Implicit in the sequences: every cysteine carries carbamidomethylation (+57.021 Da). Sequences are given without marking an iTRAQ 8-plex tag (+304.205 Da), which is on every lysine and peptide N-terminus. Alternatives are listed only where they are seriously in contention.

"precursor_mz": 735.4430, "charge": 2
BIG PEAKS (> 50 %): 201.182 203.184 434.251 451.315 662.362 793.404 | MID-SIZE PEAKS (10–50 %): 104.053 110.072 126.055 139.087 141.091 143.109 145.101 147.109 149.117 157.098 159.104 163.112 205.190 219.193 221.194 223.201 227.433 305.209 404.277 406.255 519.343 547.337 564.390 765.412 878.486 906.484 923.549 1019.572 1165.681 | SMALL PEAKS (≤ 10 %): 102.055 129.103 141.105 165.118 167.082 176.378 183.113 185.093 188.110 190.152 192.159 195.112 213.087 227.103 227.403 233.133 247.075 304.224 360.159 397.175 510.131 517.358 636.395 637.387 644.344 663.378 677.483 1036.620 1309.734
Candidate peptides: {"EIDMLLK": "fairly confident"}
Modifications: only the fixed ones | Cleavages seen: 6 of 6 | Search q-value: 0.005
Interpreted peaks: 102.055: imm(E) | 104.053: imm(M) | 305.209: tag ion | 360.159: internal-IDM | 406.255: a1 | 434.251: b1 | 451.315: y1 | 519.343: a2 | 547.337: b2 | 644.344: b3-H2O | 662.362: b3 | 677.483: y3 | 765.412: a4 | 793.404: b4 | 878.486: a5 | 906.484: b5 | 923.549: y5 | 1019.572: b6 | 1036.620: y6

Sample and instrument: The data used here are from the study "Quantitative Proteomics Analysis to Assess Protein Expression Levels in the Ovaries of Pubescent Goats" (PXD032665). Species: Capra hircus. The sample: strain: Anhui white goat; material: ovary; itraq mix: prepubertal and pubertal ovaries. Protease: trypsin. The mass spectrometer used for acquisition was Q Exactive HF.